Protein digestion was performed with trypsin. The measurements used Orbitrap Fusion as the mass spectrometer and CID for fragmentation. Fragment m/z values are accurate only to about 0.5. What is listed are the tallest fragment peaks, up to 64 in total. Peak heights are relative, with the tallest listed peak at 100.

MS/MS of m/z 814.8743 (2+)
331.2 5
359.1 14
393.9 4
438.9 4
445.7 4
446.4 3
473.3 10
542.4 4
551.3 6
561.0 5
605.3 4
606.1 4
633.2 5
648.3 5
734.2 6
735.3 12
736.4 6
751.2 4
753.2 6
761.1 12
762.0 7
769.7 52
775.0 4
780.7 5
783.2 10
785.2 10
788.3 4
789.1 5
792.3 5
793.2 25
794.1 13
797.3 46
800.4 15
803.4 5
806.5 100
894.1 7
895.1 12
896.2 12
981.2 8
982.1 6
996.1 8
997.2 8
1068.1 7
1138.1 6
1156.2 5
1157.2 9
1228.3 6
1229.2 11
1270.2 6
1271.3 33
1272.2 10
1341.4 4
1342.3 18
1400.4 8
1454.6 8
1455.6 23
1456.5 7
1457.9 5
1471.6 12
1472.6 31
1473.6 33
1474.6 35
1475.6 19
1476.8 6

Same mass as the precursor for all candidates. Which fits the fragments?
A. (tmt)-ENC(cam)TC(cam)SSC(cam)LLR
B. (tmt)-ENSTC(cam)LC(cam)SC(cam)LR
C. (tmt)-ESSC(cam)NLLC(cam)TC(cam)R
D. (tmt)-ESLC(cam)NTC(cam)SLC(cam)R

The peptide is (tmt)-ENC(cam)TC(cam)SSC(cam)LLR (A). In terms of matched b and y ions, the counts are 17 for A, 6 for B, 4 for C and 4 for D.

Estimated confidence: very high
Fragment assignments: 331.2 is a1, 359.1 is b1, 473.3 is b2, 605.3 is a3, 633.2 is b3, 648.3 is y5, 734.2 is b4, 735.3 is y6, 736.4 is y6 isotope, 894.1 is b5, 895.1 is y7, 981.2 is b6, 982.1 is b6 isotope, 1068.1 is b7, 1228.3 is b8, 1341.4 is b9, 1454.6 is b10